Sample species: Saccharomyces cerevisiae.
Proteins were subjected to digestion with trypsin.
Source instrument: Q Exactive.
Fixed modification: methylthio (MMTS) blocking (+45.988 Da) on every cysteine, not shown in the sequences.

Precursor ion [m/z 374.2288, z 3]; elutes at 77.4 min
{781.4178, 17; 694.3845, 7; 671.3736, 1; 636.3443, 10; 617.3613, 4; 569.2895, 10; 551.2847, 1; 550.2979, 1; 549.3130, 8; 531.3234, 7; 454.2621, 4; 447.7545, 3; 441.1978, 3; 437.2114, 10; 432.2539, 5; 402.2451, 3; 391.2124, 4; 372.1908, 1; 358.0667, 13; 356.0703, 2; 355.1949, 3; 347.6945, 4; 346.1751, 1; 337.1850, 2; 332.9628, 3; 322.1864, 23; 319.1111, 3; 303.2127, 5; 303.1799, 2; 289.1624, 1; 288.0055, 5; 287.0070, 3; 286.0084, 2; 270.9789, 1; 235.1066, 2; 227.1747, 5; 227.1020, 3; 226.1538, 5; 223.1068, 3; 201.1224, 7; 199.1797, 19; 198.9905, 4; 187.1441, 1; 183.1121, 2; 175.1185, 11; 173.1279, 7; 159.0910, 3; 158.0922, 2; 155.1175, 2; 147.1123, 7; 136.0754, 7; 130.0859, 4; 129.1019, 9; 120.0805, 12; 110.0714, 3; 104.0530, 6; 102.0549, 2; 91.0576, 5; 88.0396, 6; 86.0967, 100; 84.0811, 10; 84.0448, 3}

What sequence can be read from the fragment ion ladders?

With m/z 374.2288 and charge 3+, the precursor has a neutral mass of 1119.665 Da.

y series, read from the C-terminus, starting from water plus a proton (19.018):
y1 175.1185: +156.1007 = R
y2 303.2127: +128.0942 = K
y3 432.2539: +129.0412 = E
y4 531.3234: +99.0695 = V
y5 694.3845: +163.0611 = Y
y6 781.4178: +87.0333 = S
Gap between the last y ion and the whole peptide (MH+): 339.25 = unidentified residues

Result: [gap 339.25]SYVEKR, incomplete where a mass is shown.

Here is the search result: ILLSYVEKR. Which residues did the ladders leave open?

339.25 Da is ILL, whose residues add up to 339.252.
The whole peptide comes to 1119.665 Da, against 1119.665 measured.

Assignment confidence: very high, 99%
Peak labels: [(84.04, "immonium E-H2O"), (84.08, "immonium K-NH3"), (86.10, "immonium L/I"), (102.05, "immonium E"), (136.08, "immonium Y"), (158.09, "y1-NH3"), (173.13, "internal LS-CO"), (175.12, "y1"), (183.11, "internal LS-H2O"), (199.18, "a2"), (201.12, "internal LS"), (227.17, "b2"), (303.21, "y2"), (347.69, "y5++"), (391.21, "y6++"), (432.25, "y3"), (447.75, "y7++"), (531.32, "y4"), (694.38, "y5"), (781.42, "y6")]